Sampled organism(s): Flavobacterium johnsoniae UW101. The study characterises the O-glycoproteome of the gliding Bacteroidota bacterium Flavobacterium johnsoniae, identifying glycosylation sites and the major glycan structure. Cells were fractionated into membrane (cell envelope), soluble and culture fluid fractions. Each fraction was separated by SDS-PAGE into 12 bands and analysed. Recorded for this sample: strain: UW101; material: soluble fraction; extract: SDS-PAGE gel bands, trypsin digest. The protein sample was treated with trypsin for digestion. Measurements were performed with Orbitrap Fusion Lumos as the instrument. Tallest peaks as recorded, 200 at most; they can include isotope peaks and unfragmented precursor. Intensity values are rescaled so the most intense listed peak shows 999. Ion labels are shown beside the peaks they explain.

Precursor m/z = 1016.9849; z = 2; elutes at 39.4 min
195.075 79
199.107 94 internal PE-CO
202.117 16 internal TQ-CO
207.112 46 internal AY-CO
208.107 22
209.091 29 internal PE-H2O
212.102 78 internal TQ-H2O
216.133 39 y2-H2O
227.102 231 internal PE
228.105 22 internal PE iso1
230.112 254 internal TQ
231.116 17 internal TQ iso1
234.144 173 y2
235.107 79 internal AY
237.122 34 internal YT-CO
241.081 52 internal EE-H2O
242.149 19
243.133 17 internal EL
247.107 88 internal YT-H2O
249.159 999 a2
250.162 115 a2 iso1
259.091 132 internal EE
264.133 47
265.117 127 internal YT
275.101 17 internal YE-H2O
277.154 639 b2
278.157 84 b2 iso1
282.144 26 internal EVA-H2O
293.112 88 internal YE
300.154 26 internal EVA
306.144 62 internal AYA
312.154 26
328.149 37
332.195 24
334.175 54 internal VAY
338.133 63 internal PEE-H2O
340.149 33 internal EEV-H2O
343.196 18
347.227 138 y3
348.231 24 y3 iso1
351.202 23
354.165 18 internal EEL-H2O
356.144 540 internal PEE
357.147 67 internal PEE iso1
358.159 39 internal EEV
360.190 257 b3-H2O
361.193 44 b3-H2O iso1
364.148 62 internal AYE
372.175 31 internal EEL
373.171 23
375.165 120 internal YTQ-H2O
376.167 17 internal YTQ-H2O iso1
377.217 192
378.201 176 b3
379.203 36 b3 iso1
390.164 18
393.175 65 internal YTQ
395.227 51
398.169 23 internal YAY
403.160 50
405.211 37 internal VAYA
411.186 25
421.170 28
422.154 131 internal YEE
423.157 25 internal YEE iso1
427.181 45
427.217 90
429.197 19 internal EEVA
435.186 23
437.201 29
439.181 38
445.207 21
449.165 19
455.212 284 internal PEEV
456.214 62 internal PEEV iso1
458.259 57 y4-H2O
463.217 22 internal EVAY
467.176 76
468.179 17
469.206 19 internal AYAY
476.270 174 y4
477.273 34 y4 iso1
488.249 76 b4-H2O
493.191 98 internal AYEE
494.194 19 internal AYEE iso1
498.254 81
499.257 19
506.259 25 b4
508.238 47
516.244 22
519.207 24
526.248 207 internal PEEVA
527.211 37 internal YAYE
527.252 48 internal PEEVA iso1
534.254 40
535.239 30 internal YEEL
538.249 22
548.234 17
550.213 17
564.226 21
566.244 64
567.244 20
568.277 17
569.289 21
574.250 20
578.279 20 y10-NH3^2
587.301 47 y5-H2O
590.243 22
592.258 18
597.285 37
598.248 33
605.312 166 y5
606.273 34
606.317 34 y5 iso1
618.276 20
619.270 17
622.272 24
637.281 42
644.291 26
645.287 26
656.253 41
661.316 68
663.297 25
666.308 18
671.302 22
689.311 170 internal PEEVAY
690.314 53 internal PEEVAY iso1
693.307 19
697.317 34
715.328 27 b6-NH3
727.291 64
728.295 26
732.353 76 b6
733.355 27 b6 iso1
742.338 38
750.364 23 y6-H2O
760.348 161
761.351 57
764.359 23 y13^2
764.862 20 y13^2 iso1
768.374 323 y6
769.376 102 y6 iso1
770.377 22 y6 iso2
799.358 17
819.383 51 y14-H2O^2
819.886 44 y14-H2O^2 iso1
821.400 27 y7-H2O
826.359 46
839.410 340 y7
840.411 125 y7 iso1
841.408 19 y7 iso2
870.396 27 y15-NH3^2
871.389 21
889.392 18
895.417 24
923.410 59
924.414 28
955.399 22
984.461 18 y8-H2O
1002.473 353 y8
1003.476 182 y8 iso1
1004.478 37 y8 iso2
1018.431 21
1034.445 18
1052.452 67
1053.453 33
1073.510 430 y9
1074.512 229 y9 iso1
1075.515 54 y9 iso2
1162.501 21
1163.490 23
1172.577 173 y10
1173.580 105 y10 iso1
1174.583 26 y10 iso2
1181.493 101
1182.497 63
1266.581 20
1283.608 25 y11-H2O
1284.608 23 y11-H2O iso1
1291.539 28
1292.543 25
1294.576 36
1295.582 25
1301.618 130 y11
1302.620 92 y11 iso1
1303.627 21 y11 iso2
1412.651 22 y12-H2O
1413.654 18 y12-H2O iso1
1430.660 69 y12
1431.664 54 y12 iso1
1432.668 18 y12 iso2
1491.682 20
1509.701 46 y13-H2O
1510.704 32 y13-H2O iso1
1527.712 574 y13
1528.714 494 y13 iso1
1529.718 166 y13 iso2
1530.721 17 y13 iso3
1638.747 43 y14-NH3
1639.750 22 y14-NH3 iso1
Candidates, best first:
1) LYTQPEEVAYAYEELSK, 99%
Mods: none
Chemical formula: C93H137N19O32
Precursor mass error: -6.1 ppm
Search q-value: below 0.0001
Source protein: Fructose-bisphosphate aldolase (Fjoh_1463, A5FJW7)
Protein's organism: Flavobacterium johnsoniae